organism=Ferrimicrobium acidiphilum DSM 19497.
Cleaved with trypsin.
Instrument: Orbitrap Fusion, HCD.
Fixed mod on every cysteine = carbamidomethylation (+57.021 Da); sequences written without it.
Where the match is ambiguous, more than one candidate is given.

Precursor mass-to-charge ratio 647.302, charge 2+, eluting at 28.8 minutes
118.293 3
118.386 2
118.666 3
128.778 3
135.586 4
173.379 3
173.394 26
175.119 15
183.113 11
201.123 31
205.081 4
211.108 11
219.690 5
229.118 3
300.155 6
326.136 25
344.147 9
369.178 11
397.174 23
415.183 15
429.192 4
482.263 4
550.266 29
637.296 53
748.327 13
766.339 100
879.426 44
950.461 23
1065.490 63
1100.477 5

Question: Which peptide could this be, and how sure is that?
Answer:
#1 EVDAIESPYDR [99%]

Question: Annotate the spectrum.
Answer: y1 175.12; a2 201.12; b2-18 211.11; b2 229.12; int DAI 300.16; b3-18 326.14; b3 344.15; b4-18 397.17; b4 415.18; y4 550.27; y5 637.30; y6-18 748.33; y6 766.34; y7 879.43; y8 950.46; y9 1065.49

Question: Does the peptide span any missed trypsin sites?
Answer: No.

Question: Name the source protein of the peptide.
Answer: Transcription termination/antitermination protein NusG (nusG, A0A0D8FWQ0), residues 68 to 78.

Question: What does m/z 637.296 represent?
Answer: The m/z 637.296 peak is y5, meaning the last 5 residues (SPYDR), charge 1+.

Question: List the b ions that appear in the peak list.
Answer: b2, b3 and b4.